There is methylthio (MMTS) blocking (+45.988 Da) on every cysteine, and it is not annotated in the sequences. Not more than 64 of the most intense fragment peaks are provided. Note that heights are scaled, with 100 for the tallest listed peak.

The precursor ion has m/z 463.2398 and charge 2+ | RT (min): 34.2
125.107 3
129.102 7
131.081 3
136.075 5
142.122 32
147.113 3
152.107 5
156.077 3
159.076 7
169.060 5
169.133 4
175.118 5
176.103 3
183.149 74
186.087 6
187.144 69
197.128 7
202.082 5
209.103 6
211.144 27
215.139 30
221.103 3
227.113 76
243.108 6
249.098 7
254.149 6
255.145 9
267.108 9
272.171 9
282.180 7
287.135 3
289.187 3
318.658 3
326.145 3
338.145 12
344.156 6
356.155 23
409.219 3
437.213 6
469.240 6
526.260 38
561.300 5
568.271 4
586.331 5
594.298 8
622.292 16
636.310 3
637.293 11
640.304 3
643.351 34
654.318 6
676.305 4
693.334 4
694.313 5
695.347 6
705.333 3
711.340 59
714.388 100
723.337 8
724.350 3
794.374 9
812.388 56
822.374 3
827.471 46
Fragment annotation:
m/z 227.113: y2 +HA
m/z 356.155: y3 +E
m/z 469.240: y4 +L
m/z 526.260: y5 +G
m/z 654.318: y6 +Q
m/z 711.340: y7 +G
m/z 812.388: y8 +T
m/z 215.139: b2 +IT
m/z 209.103: y2-H2O
m/z 338.145: y3-H2O
m/z 636.310: y6-H2O
m/z 637.293: y6-NH3
m/z 318.658: y6-H2O++
m/z 693.334: y7-H2O
m/z 694.313: y7-NH3
m/z 794.374: y8-H2O
m/z 197.128: b2-H2O
m/z 254.149: b3-H2O
m/z 187.144: a2
m/z 131.081: int. TG-CO
m/z 159.076: int. TG
m/z 186.087: int. GQ
m/z 243.108: int. GQG
m/z 249.098: int. EH-H2O
m/z 267.108: int. EH
m/z 287.135: int. TGQ
m/z 344.156: int. TGQG
m/z 437.213: int. GLEH
Possible identities:
1) ITGQGLEHA (0.99)
Mods: none; Formula: C39H64N12O14; Calculated monoisotopic mass: 924.4665 Da; Error: -1.6 ppm; Share of listed intensity explained: 51%; Bond coverage: 7 of 8; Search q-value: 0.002; Observed mass: 924.465 Da

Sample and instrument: In terms of species, the sample is from Marchantia polymorpha. For digestion, trypsin was used. Fragment spectra were generated by HCD and measured on Orbitrap Exploris 480.